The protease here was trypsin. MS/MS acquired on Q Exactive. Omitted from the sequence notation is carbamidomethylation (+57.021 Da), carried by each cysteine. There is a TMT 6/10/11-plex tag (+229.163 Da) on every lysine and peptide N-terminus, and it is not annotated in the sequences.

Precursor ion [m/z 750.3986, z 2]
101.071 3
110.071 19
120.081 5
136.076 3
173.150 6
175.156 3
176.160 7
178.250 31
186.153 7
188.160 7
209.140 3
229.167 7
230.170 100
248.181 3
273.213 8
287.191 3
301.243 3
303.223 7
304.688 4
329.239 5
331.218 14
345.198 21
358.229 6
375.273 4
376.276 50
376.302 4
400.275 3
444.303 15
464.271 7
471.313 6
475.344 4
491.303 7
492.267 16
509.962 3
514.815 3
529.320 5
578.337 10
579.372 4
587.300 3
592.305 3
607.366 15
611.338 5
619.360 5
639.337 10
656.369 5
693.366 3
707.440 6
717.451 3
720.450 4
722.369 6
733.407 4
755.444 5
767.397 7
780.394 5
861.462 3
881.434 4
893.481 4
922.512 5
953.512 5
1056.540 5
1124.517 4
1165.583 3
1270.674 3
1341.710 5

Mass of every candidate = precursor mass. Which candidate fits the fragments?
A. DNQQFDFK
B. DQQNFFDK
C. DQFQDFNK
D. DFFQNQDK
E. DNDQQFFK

DFFQNQDK, labeled D. Series b and y, matched ions: 4 for A, 4 for B, 3 for C, 11 for D and 3 for E.

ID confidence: very strong
Interpreted peaks: 230.170 tag ion; 376.276 y1; 345.198 b1; 492.267 b2; 639.337 b3; 464.271 a2; 767.397 b4; 491.303 y2; 619.360 y3; 120.081 F immonium; 611.338 a3; 733.407 y4; 881.434 b5; 1124.517 b7; 101.071 Q immonium; 861.462 y5